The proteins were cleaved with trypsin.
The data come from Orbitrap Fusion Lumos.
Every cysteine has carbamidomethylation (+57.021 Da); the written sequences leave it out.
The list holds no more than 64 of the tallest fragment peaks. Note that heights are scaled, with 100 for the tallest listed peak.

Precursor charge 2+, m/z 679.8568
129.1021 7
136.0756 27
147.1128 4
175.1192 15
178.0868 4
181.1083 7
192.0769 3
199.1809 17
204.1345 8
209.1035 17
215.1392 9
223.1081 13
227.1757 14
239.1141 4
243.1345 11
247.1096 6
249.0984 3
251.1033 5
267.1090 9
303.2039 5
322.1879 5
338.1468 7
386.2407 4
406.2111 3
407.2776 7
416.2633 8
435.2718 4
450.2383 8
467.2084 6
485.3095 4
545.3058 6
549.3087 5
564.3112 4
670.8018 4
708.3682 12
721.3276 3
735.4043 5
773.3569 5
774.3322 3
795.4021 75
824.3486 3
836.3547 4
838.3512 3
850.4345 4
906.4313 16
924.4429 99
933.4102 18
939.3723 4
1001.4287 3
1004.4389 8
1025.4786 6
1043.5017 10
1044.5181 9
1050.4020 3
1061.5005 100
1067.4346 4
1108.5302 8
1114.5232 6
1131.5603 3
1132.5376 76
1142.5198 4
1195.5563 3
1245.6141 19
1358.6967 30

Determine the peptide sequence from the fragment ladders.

A neutral mass of 1357.699 Da follows from the precursor at m/z 679.8568 with charge 2+.

y series | from C-terminus | start H2O + H+ (19.018):
y1 175.1192: +156.1014 = R
y3 416.2633: +241.1441 = maybe L/I + Q; order not shown
y4 545.3058: +129.0425 = E
y5 708.3682: +163.0624 = Y
y6 795.4021: +87.0339 = S
y7 924.4429: +129.0408 = E
y8 1061.5005: +137.0576 = H
y9 1132.5376: +71.0371 = A
y10 1245.6141: +113.0765 = L/I
From the last y ion up to MH+: 113.09 = L/I

Reading from the N-terminal end, the b series starts at a proton (1.007):
b2 227.1757: +226.1684 = tentatively L/I + L/I
b4 435.2718: +208.0961 = maybe A + H; order not shown
b5 564.3112: +129.0394 = E

Putting the steps together: LLAHESYE(241.1441 Da)R. This is not a full sequence. Leu and Ile weigh the same, so both are written L.

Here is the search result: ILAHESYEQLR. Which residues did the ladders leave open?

241.1441 = QL (calculated 241.143)
Whole peptide: calculated 1357.699 Da, measured 1357.699.

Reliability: 99%
Fragment annotation:
- 1061.5005: y(8)
- 924.4429: y(7)
- 1132.5376: y(9)
- 795.4021: y(6)
- 136.0756: imm. Y
- 1245.6141: y(10)
- 199.1809: a(2)
- 209.1035: int(AH)
- 906.4313: y(7)-H2O
- 175.1192: y(1)
- 227.1757: b(2)
- 708.3682: y(5)
- 1043.5017: y(8)-H2O
- 267.1090: int(HE)
- 416.2633: y(3)
- 407.2776: a(4)
- 181.1083: int(AH-CO)
- 338.1468: int(AHE)
- 1114.5232: y(9)-H2O
- 545.3058: y(4)
- 322.1879: int(LAH)
- 435.2718: b(4)
- 239.1141: int(HE-CO)
- 564.3112: b(5)
- 249.0984: int(HE-H2O)
Further peaks fit a co-eluting peptide: YSGGGSDSVVM[+15.9949]VGK [z=2] - y(1) 147.1128, y(2) 204.1345, b(2) 251.1033, y(3) 303.2039, y(4) 450.2383, y(5) 549.3087, y(7) 735.4043, y(8) 850.4345, y(12) 1108.5302, y(13) 1195.5563